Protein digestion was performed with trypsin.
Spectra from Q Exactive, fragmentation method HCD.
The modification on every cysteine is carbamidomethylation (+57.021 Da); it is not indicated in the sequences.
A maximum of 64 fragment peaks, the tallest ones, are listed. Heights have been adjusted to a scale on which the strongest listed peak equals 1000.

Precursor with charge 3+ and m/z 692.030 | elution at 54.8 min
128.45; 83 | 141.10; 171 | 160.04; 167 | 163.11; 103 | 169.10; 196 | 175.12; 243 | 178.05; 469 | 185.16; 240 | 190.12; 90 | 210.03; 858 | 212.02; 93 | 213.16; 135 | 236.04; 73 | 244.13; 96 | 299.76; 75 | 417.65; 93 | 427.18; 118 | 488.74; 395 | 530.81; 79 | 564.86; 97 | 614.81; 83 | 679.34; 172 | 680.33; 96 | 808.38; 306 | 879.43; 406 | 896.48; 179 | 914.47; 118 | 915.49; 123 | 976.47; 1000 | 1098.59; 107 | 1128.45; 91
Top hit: VLEDKELSLAPAEELFDR 0.90
Mods: none
Molecular formula: C92H148N22O32
Theoretical neutral mass: 2073.0630 Da
Bonds covered: 7 of 17
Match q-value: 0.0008
Stretches of unproven order: V1-L2, E3-S8, L9-A10, E14-D17
Assigned peaks:
| m/z | ion |
|---|---|
| 141.10 | int. AP-CO |
| 169.10 | int. AP |
| 175.12 | y1 |
| 185.16 | a2 |
| 213.16 | b2 |
| 244.13 | int. DK |
| 427.18 | int. PAEE |
| 488.74 | y8++ |
| 679.34 | y5 |
| 808.38 | y6 |
| 879.43 | y7 |
| 896.48 | b8-H2O |
| 914.47 | b8 |
| 976.47 | y8 |
| 1098.59 | b10 |